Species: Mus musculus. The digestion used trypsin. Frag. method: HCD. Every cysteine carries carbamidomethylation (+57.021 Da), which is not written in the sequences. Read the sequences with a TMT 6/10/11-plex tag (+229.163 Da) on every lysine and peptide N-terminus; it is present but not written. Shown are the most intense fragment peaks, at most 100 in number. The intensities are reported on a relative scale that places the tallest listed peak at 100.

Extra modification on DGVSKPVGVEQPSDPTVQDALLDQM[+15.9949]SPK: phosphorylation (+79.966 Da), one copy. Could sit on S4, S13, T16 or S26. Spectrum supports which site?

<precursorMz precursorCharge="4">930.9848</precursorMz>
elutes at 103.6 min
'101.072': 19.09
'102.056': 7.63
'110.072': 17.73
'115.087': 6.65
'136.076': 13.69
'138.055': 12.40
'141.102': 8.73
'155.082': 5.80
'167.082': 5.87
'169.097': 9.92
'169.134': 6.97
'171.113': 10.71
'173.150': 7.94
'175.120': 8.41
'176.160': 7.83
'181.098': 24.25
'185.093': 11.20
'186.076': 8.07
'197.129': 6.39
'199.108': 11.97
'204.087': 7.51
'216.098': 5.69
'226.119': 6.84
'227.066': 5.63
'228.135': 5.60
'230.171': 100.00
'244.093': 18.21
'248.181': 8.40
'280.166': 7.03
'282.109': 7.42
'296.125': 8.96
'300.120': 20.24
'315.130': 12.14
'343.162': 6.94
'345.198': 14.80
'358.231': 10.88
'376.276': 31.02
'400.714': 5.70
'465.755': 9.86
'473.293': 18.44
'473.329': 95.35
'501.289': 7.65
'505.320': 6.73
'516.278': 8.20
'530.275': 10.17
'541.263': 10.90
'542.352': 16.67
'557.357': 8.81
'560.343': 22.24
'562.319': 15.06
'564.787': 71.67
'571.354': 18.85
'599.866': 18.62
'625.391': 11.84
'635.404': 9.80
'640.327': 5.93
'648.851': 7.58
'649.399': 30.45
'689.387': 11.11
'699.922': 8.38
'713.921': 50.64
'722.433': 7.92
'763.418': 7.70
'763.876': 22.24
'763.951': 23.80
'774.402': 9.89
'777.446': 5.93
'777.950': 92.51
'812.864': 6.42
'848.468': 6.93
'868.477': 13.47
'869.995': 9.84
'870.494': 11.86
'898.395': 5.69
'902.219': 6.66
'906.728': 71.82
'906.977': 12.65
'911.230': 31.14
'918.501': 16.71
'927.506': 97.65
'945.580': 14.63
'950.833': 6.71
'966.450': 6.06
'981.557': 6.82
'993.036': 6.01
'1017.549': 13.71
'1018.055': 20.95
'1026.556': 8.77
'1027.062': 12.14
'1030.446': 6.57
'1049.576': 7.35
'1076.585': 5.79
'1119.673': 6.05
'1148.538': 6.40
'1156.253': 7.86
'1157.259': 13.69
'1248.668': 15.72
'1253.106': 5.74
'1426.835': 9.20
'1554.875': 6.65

Ion(s) y3 at 640.327, b16++ at 1026.556 and y6 at 1030.446: match for S26, no match for T16. Fits S26, not S13: b13++ at 869.995, b14++ at 927.506 and b16++ at 1026.556. The site that agrees with b10++ at 713.921, b11++ at 777.950 and b14++ at 927.506 is S26 and not S4. Modification site S26, peptide DGVSKPVGVEQPSDPTVQDALLDQM[+15.9949]S[+79.9663]PK.

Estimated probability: 99%
Explained peaks: [(101.072, "imm Q"), (102.056, "imm E"), (230.171, "tag ion"), (282.109, "internal PSD-H2O"), (300.120, "internal PSD"), (315.130, "internal QDA"), (343.162, "internal VQD"), (345.198, "b1"), (376.276, "y1"), (473.293, "b5++"), (473.329, "y2"), (501.289, "b3"), (541.263, "internal PTVQD"), (542.352, "y3-H3PO4"), (571.354, "b7++"), (599.866, "b8++"), (640.327, "y3"), (649.399, "b9++"), (689.387, "y4-H3PO4"), (713.921, "b10++"), (777.950, "b11++"), (869.995, "b13++"), (870.494, "b13++ isotope"), (898.395, "y5-NH3"), (918.501, "b14-H2O++"), (927.506, "b14++"), (945.580, "b5"), (966.450, "y6-CH4SO"), (1017.549, "b16-H2O++"), (1018.055, "b16-H2O++ isotope"), (1026.556, "b16++"), (1027.062, "b16++ isotope"), (1030.446, "y6"), (1253.106, "y20-H2O++"), (1426.835, "b10")]